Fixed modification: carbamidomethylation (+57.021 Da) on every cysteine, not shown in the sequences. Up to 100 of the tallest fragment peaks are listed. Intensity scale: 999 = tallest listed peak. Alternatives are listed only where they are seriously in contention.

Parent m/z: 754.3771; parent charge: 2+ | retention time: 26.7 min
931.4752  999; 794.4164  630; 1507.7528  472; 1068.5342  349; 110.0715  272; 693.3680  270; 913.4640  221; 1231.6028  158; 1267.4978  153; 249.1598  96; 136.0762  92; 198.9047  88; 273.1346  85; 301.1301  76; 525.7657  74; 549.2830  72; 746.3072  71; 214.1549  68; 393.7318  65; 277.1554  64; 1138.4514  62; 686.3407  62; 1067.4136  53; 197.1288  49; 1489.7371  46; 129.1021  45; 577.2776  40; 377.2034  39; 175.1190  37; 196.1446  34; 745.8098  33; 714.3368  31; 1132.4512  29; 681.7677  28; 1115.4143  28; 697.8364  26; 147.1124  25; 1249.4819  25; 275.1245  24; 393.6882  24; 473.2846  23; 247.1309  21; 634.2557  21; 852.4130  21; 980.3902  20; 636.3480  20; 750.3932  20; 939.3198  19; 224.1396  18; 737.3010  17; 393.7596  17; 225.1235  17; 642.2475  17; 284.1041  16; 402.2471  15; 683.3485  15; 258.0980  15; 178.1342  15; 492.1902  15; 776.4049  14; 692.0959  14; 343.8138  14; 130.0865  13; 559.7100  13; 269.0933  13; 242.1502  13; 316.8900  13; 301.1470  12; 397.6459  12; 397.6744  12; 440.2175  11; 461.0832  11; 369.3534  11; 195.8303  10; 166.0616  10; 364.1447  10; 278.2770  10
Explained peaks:
* 110.0715 = H immonium
* 136.0762 = Y immonium
* 175.1190 = y1
* 247.1309 = int HH-CO
* 249.1598 = a2
* 273.1346 = int YH-CO
* 275.1245 = int HH
* 277.1554 = b2
* 301.1301 = int YH
* 402.2471 = y4
* 440.2175 = b3
* 473.2846 = y5
* 525.7657 = y10-H2O 2+
* 549.2830 = a4
* 577.2776 = b4
* 636.3480 = y6
* 686.3407 = a5
* 693.3680 = y7
* 697.8364 = y12 2+
* 714.3368 = b5
* 776.4049 = y8-H2O
* 794.4164 = y8
* 913.4640 = y9-H2O
* 931.4752 = y9
* 1068.5342 = y10
* 1231.6028 = y11
* 1507.7528 = prec
Peptide: IYYHHTGYAGGIR
Conf.: 0.99
Close rivals: nothing close
Elemental formula: C70H98N20O18 | Calculated monoisotopic mass: 1506.7368 Da | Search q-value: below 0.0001 | Neutral mass: 1506.740 Da

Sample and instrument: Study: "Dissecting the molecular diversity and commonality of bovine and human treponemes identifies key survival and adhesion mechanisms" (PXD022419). Sample details: organism: Treponema phagedenis; material: cell pellet. Cleaved with trypsin. Instrument of acquisition: Q Exactive.